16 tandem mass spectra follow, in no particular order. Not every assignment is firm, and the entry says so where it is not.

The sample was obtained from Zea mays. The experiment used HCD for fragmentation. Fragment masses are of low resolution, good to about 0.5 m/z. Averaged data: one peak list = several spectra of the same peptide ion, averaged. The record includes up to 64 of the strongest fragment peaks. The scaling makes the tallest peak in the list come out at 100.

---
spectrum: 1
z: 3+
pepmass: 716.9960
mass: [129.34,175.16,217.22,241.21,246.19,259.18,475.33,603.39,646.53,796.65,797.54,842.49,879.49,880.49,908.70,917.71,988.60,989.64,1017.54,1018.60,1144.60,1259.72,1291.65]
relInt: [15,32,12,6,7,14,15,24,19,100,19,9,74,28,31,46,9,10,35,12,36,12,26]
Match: WEEIAGTAFQHFEQEGNR
Confidence in the match: 0.90
Competing matches: none in contention
Cleavages seen: 8 of 17
Matched peaks: {"175.16": "y1", "475.33": "y4", "603.39": "y5", "646.53": "y10^2", "796.65": "y14^2", "879.49": "y7", "880.49": "y7+i", "908.70": "y16-H2O^2", "917.71": "y16^2", "1144.60": "y9", "1291.65": "y10"}

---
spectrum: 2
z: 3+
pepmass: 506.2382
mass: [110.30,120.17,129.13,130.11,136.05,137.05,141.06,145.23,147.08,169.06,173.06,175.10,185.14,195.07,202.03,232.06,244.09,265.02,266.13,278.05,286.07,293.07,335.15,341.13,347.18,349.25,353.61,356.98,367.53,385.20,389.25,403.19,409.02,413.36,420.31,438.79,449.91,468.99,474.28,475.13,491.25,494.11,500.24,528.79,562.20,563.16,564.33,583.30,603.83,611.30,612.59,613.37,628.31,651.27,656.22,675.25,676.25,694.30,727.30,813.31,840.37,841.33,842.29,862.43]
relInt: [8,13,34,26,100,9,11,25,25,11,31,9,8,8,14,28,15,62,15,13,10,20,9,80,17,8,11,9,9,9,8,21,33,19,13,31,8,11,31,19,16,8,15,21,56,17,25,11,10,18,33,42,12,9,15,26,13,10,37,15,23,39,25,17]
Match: YEPAGHSFHAAAMK
Confidence in the match: 0.99
Competing matches: none in contention
Cleavages seen: 10 of 13
Matched peaks: {"120.17": "imm(F)", "129.13": "y1-H2O", "136.05": "imm(Y)", "147.08": "y1", "265.02": "a2", "278.05": "y2", "293.07": "b2", "349.25": "y3", "409.02": "y12^3", "420.31": "y4", "491.25": "y5", "528.79": "y10^2", "564.33": "y11^2", "611.30": "y6-NH3 or b12-H2O^2", "612.59": "y12^2", "628.31": "y6", "862.43": "y8"}

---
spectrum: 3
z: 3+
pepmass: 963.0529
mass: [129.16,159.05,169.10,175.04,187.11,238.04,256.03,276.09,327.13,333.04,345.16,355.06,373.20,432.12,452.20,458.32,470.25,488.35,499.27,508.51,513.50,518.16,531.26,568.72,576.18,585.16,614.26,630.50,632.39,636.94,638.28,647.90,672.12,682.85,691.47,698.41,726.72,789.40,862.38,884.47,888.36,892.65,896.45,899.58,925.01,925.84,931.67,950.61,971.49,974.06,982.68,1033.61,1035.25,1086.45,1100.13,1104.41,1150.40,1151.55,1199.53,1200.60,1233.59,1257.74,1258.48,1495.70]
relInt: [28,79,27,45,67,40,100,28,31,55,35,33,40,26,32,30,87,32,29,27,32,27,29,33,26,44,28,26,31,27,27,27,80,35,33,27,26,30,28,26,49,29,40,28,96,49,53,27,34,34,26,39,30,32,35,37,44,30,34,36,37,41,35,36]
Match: VSSVDGGSSFDGPDDN[Deamidated]SLDM[Oxidation]SESDGHTR
Confidence in the match: 0.99
Competing matches: none in contention
Cleavages seen: 13 of 27
Matched peaks: {"159.05": "a2", "169.10": "b2-H2O", "175.04": "y1", "187.11": "b2", "276.09": "y2", "373.20": "b4", "470.25": "y4", "488.35": "b5", "518.16": "y9^2", "576.18": "y10^2", "585.16": "y5", "632.39": "y11^2", "888.36": "y8", "982.68": "y18^2", "1035.25": "y9", "1100.13": "y20^2", "1150.40": "y10", "1151.55": "y10+i", "1200.60": "y23^2", "1257.74": "y24^2"}

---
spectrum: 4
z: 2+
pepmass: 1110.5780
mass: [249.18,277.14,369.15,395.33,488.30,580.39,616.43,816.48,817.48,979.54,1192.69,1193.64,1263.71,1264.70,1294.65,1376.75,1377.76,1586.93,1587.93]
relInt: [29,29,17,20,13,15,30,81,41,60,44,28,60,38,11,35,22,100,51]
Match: YLAGTGAPLLANVYPYFAYR
Confidence in the match: 0.90
Competing matches: none in contention
Cleavages seen: 7 of 19
Matched peaks: {"249.18": "a2", "277.14": "b2", "488.30": "b5-H2O", "616.43": "b7-H2O", "816.48": "y6", "817.48": "y6+i", "979.54": "y7", "1192.69": "y9", "1193.64": "y9+i", "1263.71": "y10", "1264.70": "y10+i", "1376.75": "y11", "1377.76": "y11+i", "1586.93": "y13", "1587.93": "y13+i"}

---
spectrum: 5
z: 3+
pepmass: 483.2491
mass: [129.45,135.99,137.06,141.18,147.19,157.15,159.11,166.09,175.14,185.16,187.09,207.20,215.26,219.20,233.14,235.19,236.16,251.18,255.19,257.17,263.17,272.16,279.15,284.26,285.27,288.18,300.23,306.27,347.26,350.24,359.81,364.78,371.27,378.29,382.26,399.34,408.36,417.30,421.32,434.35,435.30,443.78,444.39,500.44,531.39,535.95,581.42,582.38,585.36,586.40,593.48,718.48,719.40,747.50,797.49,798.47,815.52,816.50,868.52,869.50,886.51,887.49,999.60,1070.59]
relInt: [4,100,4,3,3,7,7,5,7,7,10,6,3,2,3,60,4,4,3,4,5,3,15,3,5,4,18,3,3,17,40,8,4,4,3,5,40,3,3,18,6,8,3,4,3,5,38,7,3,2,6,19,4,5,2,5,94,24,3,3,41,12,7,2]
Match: VYDAIAPHFSATR
Confidence in the match: 0.99
Competing matches: none in contention
Cleavages seen: 10 of 12
Matched peaks: {"135.99": "imm(Y)", "175.14": "y1", "235.19": "a2", "263.17": "b2", "347.26": "y3", "350.24": "a3", "359.81": "y6^2", "378.29": "b3", "408.36": "y7^2", "417.30": "y4-NH3", "421.32": "a4", "434.35": "y4", "435.30": "y4+i", "443.78": "y8^2", "500.44": "y9^2", "535.95": "y10^2", "581.42": "y5", "582.38": "y5+i", "593.48": "y11^2", "718.48": "y6", "719.40": "y6+i", "797.49": "y7-H2O", "798.47": "y7-NH3", "815.52": "y7", "816.50": "y7+i", "868.52": "y8-H2O", "886.51": "y8", "887.49": "y8+i", "999.60": "y9", "1070.59": "y10"}

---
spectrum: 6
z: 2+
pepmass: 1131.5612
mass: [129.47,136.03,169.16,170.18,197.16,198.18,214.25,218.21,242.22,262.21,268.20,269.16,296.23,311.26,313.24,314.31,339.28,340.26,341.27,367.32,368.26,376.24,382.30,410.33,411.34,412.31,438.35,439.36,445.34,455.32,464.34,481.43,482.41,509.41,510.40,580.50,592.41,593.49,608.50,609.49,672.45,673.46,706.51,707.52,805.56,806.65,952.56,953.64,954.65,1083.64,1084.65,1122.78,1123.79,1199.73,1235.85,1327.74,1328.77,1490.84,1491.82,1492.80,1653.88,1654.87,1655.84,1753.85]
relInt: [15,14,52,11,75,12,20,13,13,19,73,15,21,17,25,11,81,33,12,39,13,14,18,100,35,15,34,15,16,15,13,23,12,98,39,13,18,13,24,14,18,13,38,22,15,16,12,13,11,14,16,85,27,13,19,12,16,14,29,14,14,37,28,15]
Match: VPVAAAVYYEDMFVN[Deamidated]FNIAK
Confidence in the match: 0.95
Competing matches: none in contention
Cleavages seen: 15 of 19
Matched peaks: {"136.03": "imm(Y)", "169.16": "a2", "197.16": "b2", "218.21": "y2", "268.20": "a3", "296.23": "b3", "313.24": "y3-H2O", "339.28": "a4", "367.32": "b4", "368.26": "b4+i", "410.33": "a5", "438.35": "b5", "445.34": "y4", "481.43": "a6", "509.41": "b6", "510.40": "b6+i", "580.50": "a7", "592.41": "y5", "608.50": "b7", "806.65": "y7", "953.64": "y8", "1084.65": "y9", "1122.78": "p-H2O^2", "1199.73": "y10", "1328.77": "y11", "1491.82": "y12", "1492.80": "y12+i", "1653.88": "b15-NH3", "1654.87": "y13", "1655.84": "y13+i", "1753.85": "y14"}

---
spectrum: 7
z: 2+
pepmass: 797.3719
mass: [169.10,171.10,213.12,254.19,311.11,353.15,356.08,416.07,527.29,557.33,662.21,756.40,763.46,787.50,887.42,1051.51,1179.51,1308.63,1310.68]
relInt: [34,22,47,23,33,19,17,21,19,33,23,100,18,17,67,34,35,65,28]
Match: WVEEYMGAALGDPR
Confidence in the match: 0.90
Competing matches: none in contention
Cleavages seen: 5 of 13
Matched peaks: {"254.19": "y2-H2O", "527.29": "b4-NH3", "557.33": "y5", "756.40": "y8", "887.42": "y9", "1179.51": "y11", "1308.63": "y12"}

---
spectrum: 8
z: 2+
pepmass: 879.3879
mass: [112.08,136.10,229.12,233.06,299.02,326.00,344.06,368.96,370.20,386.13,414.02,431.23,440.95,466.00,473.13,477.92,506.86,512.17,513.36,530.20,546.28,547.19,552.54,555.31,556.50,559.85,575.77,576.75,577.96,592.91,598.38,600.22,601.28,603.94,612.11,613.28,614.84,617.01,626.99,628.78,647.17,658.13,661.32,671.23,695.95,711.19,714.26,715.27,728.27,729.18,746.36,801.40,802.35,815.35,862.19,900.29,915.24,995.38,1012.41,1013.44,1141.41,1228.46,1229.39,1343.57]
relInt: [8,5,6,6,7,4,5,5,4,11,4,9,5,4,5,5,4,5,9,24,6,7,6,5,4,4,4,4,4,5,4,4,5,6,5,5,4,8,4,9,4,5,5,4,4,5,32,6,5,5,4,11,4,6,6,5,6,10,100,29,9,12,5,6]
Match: VSNNDSEPNSPSGSPNR
Confidence in the match: 0.99
Competing matches: none in contention
Cleavages seen: 6 of 16
Matched peaks: {"386.13": "y3", "473.13": "y4", "506.86": "y10^2", "530.20": "y5 or b5", "714.26": "y7", "715.27": "y7+i", "728.27": "b7-H2O", "729.18": "b7-NH3", "746.36": "b7", "801.40": "y8", "802.35": "y8+i", "815.35": "a8", "995.38": "y10-NH3", "1012.41": "y10", "1013.44": "y10+i", "1141.41": "y11 or b11", "1228.46": "y12 or b12", "1343.57": "y13"}

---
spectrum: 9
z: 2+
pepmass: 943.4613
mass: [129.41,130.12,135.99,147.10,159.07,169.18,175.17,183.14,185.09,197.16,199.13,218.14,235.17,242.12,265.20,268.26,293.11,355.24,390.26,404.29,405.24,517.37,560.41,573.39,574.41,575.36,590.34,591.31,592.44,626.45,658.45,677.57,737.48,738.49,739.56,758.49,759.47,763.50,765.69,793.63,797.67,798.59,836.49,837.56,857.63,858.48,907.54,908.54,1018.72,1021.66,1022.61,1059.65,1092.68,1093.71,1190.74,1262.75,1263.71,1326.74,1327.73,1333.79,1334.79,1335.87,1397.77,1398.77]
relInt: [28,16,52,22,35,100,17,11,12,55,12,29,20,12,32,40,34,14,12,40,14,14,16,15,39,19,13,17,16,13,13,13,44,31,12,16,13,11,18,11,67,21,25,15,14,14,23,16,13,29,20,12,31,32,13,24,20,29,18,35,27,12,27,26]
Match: YEPVASM[Oxidation]ANAVYGLWAK
Confidence in the match: 0.99
Competing matches: none in contention
Cleavages seen: 14 of 16
Matched peaks: {"130.12": "y1-NH3", "147.10": "y1", "159.07": "imm(W)", "218.14": "y2", "265.20": "a2", "293.11": "b2", "390.26": "b3", "404.29": "y3", "405.24": "y3+i", "517.37": "y4", "560.41": "b5", "574.41": "y5", "575.36": "y5+i", "737.48": "y6", "797.67": "y15^2", "836.49": "y7", "837.56": "y7+i", "907.54": "y8", "908.54": "y8+i", "1021.66": "y9", "1022.61": "y9+i", "1092.68": "y10", "1326.74": "y12", "1327.73": "y12+i", "1397.77": "y13", "1398.77": "y13+i"}

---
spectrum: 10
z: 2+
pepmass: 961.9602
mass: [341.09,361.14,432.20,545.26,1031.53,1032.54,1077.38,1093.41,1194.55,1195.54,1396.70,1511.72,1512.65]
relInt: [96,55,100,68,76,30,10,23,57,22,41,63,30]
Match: VSPQDSDYSWNVLAVDK
Confidence in the match: 0.90
Competing matches: none in contention
Cleavages seen: 7 of 16
Matched peaks: {"361.14": "y3", "432.20": "y4", "545.26": "y5", "1031.53": "y9", "1032.54": "y9+i", "1194.55": "y10", "1195.54": "y10+i", "1396.70": "y12", "1511.72": "y13", "1512.65": "y13+i"}

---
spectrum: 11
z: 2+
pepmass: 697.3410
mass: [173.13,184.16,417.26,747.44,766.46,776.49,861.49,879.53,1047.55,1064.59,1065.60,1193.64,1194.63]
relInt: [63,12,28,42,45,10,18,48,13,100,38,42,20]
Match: VTEWIENNGFGK
Confidence in the match: 0.60
Competing matches: another sequence or form - 0.40
Matched peaks: {"173.13": "a2", "184.16": "b2-NH3", "861.49": "y8-NH3", "1047.55": "y9-NH3", "1064.59": "y9", "1065.60": "y9+i", "1193.64": "y10", "1194.63": "y10+i"}

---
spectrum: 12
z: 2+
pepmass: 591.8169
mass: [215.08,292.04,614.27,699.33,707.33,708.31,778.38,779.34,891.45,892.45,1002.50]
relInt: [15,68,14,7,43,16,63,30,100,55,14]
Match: YQLAYAQVAR
Confidence in the match: 0.90
Competing matches: none in contention
Cleavages seen: 3 of 9
Matched peaks: {"292.04": "b2", "707.33": "y6", "708.31": "y6+i", "778.38": "y7", "779.34": "y7+i", "891.45": "y8", "892.45": "y8+i", "1002.50": "y9-NH3"}

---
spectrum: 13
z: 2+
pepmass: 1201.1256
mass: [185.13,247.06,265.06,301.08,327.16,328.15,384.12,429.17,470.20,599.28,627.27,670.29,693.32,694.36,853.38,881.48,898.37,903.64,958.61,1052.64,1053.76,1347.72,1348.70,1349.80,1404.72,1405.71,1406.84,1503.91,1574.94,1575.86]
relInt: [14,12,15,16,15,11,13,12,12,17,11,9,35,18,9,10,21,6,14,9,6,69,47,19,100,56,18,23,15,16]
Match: VYYTTQAAVGPPTFVLFVNDAK
Confidence in the match: 0.90
Competing matches: none in contention
Cleavages seen: 6 of 21
Matched peaks: {"429.17": "y4-H2O", "693.32": "y6", "694.36": "y6+i", "881.48": "b8-NH3", "898.37": "b8", "1052.64": "y9", "1053.76": "y9+i", "1347.72": "y12", "1348.70": "y12+i", "1404.72": "y13", "1405.71": "y13+i", "1503.91": "y14", "1574.94": "y15", "1575.86": "y15+i"}

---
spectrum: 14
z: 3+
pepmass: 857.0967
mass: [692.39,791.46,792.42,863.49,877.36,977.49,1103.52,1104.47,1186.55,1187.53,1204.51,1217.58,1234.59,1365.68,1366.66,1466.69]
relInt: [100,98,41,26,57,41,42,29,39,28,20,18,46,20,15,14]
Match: YSQHFVDLLTMEENAVQYLLR
Confidence in the match: 0.90
Competing matches: none in contention
Cleavages seen: 6 of 20
Matched peaks: {"692.39": "y5", "791.46": "y6", "792.42": "y6+i", "877.36": "b7", "1103.52": "b9", "1104.47": "b9+i", "1186.55": "b10-H2O", "1187.53": "b10-H2O+i", "1204.51": "b10", "1217.58": "y10-NH3", "1234.59": "y10", "1365.68": "y11", "1366.66": "y11+i", "1466.69": "y12"}

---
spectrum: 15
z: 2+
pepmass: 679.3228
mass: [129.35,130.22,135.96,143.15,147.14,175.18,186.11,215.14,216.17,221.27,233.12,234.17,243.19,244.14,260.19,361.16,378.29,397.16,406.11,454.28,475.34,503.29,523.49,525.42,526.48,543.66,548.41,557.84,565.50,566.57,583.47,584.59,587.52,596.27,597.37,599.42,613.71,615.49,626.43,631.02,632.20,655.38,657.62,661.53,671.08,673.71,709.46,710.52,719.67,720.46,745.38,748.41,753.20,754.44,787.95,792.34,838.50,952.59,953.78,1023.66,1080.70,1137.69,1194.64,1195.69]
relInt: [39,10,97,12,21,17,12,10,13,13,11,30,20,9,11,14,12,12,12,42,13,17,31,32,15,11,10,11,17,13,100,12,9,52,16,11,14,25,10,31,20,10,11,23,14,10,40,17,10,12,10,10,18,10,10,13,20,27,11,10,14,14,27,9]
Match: YGGGANELAAGYSK
Confidence in the match: 0.99
Competing matches: none in contention
Cleavages seen: 13 of 13
Matched peaks: {"147.14": "y1", "216.17": "y2-H2O", "221.27": "b2", "234.17": "y2", "260.19": "b3-H2O", "378.29": "a5", "397.16": "y3", "406.11": "b5", "454.28": "y4", "503.29": "b6-NH3", "525.42": "y5", "596.27": "y6", "597.37": "y6+i", "709.46": "y7", "710.52": "y7+i", "745.38": "b8-NH3", "838.50": "y8", "952.59": "y9", "953.78": "y9+i", "1023.66": "y10", "1080.70": "y11", "1137.69": "y12", "1194.64": "y13", "1195.69": "y13+i"}

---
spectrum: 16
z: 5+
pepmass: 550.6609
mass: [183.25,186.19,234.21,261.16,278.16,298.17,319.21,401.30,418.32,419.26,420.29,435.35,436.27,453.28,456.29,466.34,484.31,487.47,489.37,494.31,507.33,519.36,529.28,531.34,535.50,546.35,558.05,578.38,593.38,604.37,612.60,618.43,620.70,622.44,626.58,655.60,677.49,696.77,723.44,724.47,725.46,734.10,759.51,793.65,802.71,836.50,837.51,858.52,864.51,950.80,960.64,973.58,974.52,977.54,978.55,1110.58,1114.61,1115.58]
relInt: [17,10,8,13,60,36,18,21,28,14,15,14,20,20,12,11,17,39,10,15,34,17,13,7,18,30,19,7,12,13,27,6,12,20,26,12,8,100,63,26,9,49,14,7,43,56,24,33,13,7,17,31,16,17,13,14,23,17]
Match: YNASQVPAEWHGWLHHITDSTGDK
Confidence in the match: 0.99
Competing matches: none in contention
Cleavages seen: 13 of 23
Matched peaks: {"261.16": "b2-NH3", "278.16": "b2", "319.21": "y3", "420.29": "y4", "436.27": "b4", "487.47": "y9^2", "507.33": "y5", "535.50": "y14^3", "546.35": "b5-H2O", "593.38": "b15^3", "604.37": "y6-H2O", "612.60": "y11^2", "622.44": "y6", "723.44": "y7", "724.47": "y7+i", "734.10": "y13^2", "793.65": "y14-H2O^2", "802.71": "y14^2", "836.50": "y8", "837.51": "y8+i", "973.58": "y9", "974.52": "y9+i", "1110.58": "y10"}